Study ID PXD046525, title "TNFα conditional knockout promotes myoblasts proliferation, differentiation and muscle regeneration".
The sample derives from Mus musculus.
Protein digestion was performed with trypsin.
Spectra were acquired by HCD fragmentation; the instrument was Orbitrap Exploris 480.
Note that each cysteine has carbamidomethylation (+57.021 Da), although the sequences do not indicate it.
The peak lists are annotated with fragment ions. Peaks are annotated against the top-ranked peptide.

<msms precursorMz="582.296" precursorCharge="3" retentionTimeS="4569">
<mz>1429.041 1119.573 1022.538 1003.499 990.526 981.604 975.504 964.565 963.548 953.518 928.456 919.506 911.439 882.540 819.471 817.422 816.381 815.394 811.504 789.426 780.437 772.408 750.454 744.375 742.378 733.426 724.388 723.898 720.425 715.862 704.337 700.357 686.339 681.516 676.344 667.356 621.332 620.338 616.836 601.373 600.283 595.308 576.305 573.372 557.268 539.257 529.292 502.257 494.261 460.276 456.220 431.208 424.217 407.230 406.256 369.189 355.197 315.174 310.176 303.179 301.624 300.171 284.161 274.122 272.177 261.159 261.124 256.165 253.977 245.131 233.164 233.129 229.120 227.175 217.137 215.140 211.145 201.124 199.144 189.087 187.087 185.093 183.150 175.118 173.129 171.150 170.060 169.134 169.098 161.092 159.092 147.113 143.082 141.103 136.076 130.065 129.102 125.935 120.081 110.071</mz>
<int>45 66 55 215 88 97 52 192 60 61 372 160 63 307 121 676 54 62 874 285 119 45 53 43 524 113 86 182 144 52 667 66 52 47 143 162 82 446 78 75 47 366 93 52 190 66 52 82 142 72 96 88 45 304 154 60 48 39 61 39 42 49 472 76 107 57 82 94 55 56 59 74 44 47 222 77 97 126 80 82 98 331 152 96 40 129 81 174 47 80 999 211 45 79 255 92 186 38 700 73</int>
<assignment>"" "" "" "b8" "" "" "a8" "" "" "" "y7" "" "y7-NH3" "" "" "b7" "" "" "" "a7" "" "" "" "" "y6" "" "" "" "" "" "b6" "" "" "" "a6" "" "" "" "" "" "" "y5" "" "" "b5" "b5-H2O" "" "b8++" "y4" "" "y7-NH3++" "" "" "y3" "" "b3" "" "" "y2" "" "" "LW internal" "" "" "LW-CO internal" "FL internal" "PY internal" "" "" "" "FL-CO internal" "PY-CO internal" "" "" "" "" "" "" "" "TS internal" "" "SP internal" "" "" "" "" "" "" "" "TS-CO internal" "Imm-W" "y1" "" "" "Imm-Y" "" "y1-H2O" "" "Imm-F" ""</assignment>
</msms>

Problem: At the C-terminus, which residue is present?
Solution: Lysine, K.

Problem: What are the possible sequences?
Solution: RPDTSFLWFTSPYK
Posterior probability: 99%
Competing matches: none
Another precursor seems to contribute: LMWIPVYGGK/2 at m/z 582.32, with b2 245.13, y4 424.22, b3 431.21, y6 620.34, y7 733.43, y8 919.51